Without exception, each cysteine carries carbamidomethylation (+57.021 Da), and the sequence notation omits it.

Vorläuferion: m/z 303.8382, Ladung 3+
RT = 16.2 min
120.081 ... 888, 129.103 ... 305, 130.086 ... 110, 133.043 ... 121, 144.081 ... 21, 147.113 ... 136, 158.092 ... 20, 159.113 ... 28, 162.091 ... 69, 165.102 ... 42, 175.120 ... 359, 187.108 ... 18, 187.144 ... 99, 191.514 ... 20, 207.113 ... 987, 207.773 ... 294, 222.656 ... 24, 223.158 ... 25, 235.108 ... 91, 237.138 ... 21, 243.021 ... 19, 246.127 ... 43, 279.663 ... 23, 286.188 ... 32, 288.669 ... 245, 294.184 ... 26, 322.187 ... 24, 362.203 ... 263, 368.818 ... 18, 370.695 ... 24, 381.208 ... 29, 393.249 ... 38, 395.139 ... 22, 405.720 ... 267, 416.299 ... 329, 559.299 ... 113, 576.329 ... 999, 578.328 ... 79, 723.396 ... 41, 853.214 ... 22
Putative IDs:
1) VSFCLKR (confidence 0.99)
Mods: only the fixed ones; Formula: C40H68N12O10S; Precursor mass error: +2.8 ppm; Share of listed intensity explained: 76%; Backbone bonds with an ion: 5 of 6; Protein: Periaxin (PRX, Q9BXM0); Measured neutral mass: 908.493 Da; Residues the ladder does not order: L5-K6
Assignments: imm. F (120.08), imm. C(cam) (133.04), y1-NH3 (158.09), a2 (159.11), y1 (175.12), b2 (187.11), int(SF-CO) (207.11), int(SF) (235.11), y2-NH3 (286.19), y4^2+ (288.67), y5^2+ (362.20), int(SFC) (395.14), y6^2+ (405.72), y3 (416.30), y4-NH3 (559.30), y4 (576.33), y5 (723.40)

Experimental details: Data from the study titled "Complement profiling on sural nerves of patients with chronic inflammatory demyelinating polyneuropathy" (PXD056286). Source species: Homo sapiens. Conditions of this sample: material: sural nerve. The digest was prepared with trypsin. Data were collected with HCD fragmentation on Q Exactive HF.